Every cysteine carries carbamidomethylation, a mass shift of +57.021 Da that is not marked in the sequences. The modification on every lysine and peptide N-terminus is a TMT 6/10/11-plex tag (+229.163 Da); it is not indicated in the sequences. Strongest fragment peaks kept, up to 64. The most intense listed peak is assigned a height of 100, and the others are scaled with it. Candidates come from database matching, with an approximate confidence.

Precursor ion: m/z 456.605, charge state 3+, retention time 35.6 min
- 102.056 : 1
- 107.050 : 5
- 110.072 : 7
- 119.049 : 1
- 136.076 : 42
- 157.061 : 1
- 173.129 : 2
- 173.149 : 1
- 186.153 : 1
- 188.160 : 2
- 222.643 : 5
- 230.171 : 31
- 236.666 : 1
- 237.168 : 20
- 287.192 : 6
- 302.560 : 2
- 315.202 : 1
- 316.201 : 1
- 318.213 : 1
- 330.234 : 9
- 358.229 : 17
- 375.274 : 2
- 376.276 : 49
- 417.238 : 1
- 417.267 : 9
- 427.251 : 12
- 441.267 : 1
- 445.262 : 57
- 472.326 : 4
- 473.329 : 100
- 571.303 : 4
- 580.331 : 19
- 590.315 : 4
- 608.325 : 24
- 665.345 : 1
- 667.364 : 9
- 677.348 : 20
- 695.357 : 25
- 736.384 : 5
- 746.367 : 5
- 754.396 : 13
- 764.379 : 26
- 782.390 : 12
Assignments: 376.276 [y1 +K] | 473.329 [y2 +P] | 237.168 [y2²⁺] | 287.192 [b1 +G] | 358.229 [b2 +A] | 445.262 [b3 +S] | 608.325 [b4 +Y] | 695.357 [b5 +S] | 782.390 [b6 +S] | 427.251 [b3-H2O] | 590.315 [b4-H2O] | 677.348 [b5-H2O] | 764.379 [b6-H2O] | 330.234 [a2] | 417.267 [a3] | 580.331 [a4] | 667.364 [a5] | 754.396 [a6] | 136.076 [imm. Y] | 230.171 [cleaved tag]
Best match: GASYSSIPK
Certainty: 99%
Theoretical neutral mass: 1366.7862 Da
Intensity explained: 90%
Bond coverage: 8 of 8
Protein: Filamin-C (Flnc, Q8VHX6)
Location: 2623-2631
Protein's organism: Mus musculus
Precursor neutral mass: 1366.793 Da

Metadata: Taxonomy: Mus musculus. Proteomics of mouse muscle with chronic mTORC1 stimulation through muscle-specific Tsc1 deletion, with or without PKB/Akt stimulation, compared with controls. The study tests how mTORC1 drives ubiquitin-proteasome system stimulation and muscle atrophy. Experimental condition: material: skeletal muscle. Digestion enzyme: trypsin. The instrument in this experiment was Q Exactive HF.